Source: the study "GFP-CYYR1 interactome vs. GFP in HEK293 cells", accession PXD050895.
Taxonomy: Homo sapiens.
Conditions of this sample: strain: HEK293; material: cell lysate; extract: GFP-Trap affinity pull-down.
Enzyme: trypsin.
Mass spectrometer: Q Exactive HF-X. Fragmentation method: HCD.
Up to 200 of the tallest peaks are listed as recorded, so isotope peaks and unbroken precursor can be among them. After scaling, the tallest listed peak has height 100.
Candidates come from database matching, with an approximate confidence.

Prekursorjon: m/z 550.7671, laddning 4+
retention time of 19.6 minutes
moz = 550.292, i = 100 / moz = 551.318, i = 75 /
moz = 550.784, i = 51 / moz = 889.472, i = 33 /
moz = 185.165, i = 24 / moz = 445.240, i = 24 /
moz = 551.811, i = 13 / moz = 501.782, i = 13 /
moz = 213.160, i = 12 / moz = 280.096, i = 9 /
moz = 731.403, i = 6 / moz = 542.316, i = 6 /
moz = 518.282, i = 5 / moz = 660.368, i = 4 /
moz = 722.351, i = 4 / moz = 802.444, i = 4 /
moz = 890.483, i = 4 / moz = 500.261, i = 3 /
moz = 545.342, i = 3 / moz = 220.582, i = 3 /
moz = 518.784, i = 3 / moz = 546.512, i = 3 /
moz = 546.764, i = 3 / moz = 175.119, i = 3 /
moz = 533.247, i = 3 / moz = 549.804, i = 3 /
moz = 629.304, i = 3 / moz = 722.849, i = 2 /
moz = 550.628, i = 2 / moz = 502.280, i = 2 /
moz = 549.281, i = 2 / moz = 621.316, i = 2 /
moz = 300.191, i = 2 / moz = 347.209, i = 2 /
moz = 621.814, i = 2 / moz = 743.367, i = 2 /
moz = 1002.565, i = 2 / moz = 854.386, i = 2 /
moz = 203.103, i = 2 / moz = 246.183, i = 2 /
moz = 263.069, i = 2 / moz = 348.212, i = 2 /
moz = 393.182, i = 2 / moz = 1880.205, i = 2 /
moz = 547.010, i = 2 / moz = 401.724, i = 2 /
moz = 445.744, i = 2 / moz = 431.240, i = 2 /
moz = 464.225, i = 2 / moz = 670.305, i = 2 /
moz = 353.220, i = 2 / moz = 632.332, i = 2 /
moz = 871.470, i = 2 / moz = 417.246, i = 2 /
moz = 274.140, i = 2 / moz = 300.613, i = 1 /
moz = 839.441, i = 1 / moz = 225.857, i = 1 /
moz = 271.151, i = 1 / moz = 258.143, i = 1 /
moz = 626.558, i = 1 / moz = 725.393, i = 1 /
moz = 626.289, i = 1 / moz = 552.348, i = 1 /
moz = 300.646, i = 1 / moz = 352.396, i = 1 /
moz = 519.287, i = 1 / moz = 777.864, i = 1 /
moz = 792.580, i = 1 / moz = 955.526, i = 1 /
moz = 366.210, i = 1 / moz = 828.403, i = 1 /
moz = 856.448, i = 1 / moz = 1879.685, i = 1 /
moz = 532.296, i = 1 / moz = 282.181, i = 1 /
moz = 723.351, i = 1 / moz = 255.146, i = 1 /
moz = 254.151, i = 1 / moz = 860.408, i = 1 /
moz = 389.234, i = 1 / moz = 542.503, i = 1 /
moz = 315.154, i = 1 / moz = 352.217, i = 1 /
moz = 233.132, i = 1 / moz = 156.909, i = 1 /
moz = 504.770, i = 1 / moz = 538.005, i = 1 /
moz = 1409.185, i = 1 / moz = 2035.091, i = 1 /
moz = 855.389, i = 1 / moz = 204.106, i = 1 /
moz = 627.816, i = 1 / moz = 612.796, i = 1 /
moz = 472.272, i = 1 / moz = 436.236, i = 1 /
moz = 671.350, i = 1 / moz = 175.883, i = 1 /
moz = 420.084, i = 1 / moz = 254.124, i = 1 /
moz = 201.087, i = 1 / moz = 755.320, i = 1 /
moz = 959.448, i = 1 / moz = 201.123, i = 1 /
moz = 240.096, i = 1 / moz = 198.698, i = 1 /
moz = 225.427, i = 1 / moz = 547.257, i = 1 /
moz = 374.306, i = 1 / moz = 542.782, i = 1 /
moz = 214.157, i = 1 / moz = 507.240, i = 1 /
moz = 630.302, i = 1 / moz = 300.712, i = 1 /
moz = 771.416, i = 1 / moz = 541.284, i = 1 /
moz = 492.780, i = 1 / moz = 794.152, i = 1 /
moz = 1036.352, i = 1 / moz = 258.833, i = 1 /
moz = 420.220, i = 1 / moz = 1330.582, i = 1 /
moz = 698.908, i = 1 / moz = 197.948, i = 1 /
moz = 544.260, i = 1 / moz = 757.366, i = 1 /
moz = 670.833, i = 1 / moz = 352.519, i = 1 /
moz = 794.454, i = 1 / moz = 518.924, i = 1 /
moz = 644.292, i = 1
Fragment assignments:
  389.234 y3 +LEK
  518.282 y4 +E
  632.332 y5 +N
  254.151 y6+++ +K
  431.240 y7++ +T
  621.316 y10++ +HNE
  722.351 y12++ +CV
  271.151 b2 +NR
  500.261 b4 +TQ
  629.304 b5 +E
  315.154 b5++
  757.366 b6 +Q
  959.448 b8 +CV
  670.305 b11++ +HNE
  258.143 y2-H2O
  544.260 y9-NH3++
  612.796 y10-NH3++
  777.864 y13-NH3++
  254.124 b2-NH3
  546.512 parent-NH3++++
  519.287 y4 M+1
  546.764 parent-NH3++++ M+1
  547.010 parent-NH3++++ M+2
  547.257 parent-NH3++++ M+3
  621.814 y10++ M+1
  630.302 b5 M+1
  722.849 y12++ M+1
  723.351 y12++ M+2
Top hit: NRTQEQCVHNETKNELEK (high, 90%)
PTMs: none | Formula: C88H146N30O34S | Error: +2.5 ppm | Intensity explained: 9% | Cleavages seen: 10 of 17 | Protein match: Dynamin-like GTPase OPA1, mitochondrial (OPA1, O60313) | Observed mass: 2199.039 Da
Probably mixed in: VLSAADKGNVK, 2+, precursor 551.32. Ions: b2 213.160, y2 246.183, b3 300.191, y4 417.246, y5 545.342, y6 660.368, y8 802.444, b10 955.526, y10 1002.565